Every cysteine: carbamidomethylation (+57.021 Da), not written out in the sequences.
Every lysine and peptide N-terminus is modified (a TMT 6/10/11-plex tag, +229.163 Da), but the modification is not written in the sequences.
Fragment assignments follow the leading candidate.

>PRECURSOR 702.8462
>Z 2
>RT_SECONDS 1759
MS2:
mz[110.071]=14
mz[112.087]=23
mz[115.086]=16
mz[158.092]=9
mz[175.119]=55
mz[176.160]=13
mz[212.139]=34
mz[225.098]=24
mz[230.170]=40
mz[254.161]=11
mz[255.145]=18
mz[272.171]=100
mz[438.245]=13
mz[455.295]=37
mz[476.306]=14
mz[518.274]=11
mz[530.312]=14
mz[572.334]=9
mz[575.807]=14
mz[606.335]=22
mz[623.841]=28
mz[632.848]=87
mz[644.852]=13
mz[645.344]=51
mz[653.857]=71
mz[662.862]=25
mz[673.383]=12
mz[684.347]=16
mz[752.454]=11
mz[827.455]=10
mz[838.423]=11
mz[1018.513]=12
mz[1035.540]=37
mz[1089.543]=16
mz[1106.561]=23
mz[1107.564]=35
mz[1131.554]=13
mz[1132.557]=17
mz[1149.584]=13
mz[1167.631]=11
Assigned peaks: 175.119 y1 | 272.171 y2 | 572.334 b3 | 158.092 y1-NH3 | 254.161 y2-H2O | 255.145 y2-NH3 | 606.335 y6-H3PO4 | 684.347 b4-NH3 | 838.423 b6-NH3 | 1035.540 b8-H3PO4 | 518.274 b8-H3PO4(2+) | 653.857 prec-H3PO4(2+) | 112.087 immonium R-NH3 | 230.170 whole tag
ID: EGREPGPT[Phospho]PR
Reliability: 90%
Chemical formula: C53[13C]4H95N17[15N]O21P
Precursor mass error: +1.2 ppm
Matched intensity: 43%
Bonds covered: 3 of 9
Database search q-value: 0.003
Source protein: Anion exchange protein 2 (SLC4A2, P04920)
Protein positions: 302-311
Protein's organism: Homo sapiens
Precursor neutral mass: 1403.678 Da
Stretches of unproven order: E1-R3, E4-T8

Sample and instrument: Organism(s): Homo sapiens. Sample conditions: strain: KKU-100; material: biliary tract cancer cells; extract: IMAC phosphopeptide enrichment. The peptides result from digestion with trypsin. Instrument = Q Exactive.